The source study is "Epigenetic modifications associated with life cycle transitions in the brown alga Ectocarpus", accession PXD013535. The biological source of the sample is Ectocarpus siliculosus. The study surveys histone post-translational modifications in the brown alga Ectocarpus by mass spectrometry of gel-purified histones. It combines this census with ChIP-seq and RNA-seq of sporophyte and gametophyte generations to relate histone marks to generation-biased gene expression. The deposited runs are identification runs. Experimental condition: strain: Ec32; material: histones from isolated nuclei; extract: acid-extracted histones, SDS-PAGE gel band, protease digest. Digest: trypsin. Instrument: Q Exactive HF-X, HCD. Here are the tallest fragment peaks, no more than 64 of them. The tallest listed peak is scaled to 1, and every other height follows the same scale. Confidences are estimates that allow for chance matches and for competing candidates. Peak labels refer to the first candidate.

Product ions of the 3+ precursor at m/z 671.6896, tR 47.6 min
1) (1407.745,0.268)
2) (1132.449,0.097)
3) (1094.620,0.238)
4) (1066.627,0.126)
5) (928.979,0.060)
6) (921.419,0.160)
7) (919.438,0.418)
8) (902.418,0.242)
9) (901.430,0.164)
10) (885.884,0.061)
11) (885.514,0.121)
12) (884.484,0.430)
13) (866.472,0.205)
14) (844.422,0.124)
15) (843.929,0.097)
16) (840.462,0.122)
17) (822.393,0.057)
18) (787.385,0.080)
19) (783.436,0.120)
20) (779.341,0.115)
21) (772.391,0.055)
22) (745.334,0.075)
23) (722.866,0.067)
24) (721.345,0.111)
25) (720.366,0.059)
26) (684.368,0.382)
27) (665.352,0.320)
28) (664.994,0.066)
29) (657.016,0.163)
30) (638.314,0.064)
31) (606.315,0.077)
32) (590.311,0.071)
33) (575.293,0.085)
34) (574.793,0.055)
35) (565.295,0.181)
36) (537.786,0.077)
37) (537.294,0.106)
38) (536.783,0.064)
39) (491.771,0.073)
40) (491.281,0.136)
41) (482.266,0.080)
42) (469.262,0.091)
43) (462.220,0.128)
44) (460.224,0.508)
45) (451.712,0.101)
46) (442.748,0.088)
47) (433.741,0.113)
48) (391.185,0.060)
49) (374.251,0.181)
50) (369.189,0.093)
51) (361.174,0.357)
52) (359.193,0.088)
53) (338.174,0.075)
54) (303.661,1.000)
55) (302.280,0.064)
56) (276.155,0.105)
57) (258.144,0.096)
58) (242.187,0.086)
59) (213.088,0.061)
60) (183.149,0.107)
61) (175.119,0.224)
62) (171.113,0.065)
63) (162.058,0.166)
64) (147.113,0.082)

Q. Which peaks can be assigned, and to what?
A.
y1 +R	175.119
y4 +C[Carbamidomethyl]TR[Methyl]	606.315
y4++	303.661
y5 +D	721.345
y5++	361.174
y6 +T	822.393
y7 +P	919.438
y7++	460.224
y9++ +PI	565.295
y11++ +VT	665.352
y12++ +D	722.866
y13++ +E	787.385
y14++ +I	843.929
b2 +IG	171.113
b6	684.368
b7 +V	783.436
b8 +T	884.484
b8++	442.748
b10 +PI	1094.620
b13 +PTD	1407.745
y7-H2O	901.430
y7-NH3	902.418
y7-NH3++	451.712
b8-H2O	866.472
b8-H2O++	433.741
b9-H2O++	482.266
a10	1066.627
int. PTDC[Carbamidomethyl]TR[Methyl]	745.334

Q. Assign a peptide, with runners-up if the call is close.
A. IGRIEDVTPIPTDC[Carbamidomethyl]TR[Methyl]R
Conf.: 99%

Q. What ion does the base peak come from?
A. Identity of m/z 303.661: y4++ - the last 4 residues (CTRR), charge 2+.

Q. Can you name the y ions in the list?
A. y1, y4, y5, y6, y7, y9, y11, y12, y13 and y14.